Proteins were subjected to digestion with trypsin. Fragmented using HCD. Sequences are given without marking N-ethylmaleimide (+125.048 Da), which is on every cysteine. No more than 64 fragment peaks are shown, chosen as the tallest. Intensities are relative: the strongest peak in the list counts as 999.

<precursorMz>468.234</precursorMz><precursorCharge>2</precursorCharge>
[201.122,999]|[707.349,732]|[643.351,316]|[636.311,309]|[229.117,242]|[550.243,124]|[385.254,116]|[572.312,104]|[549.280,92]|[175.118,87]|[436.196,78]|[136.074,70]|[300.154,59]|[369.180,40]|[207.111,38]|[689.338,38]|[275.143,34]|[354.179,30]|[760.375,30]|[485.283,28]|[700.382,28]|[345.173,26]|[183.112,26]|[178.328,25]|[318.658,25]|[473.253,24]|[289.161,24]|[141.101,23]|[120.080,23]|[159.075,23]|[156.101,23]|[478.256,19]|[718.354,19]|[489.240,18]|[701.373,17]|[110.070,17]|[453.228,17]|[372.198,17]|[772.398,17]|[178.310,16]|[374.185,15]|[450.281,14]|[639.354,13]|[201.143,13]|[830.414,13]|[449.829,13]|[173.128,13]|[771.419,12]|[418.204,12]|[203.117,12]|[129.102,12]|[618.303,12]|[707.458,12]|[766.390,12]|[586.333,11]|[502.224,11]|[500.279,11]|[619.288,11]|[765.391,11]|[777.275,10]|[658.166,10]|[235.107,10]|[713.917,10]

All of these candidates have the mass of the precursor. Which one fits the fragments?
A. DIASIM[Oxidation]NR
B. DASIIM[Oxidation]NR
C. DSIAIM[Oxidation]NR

Answer: A (DIASIM[Oxidation]NR). Matched b and y fragment ions: 11 for A, 6 for B and 6 for C.

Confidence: 99%
Matched peaks: internal-AS at 159.075, y(1) at 175.118, a(2) at 201.122, b(2) at 229.117, y(4)^2 at 275.143, y(2) at 289.161, b(3) at 300.154, y(5)^2 at 318.658, y(6)-18^2 at 345.173, y(6)^2 at 354.179, b(4)-18 at 369.180, y(3)-64 at 372.198, y(3) at 436.196, y(4)-64 at 485.283, y(4) at 549.280, y(5)-64 at 572.312, y(5)-18 at 618.303, y(5)-17 at 619.288, y(5) at 636.311, y(6)-64 at 643.351, y(6)-18 at 689.338, y(6) at 707.349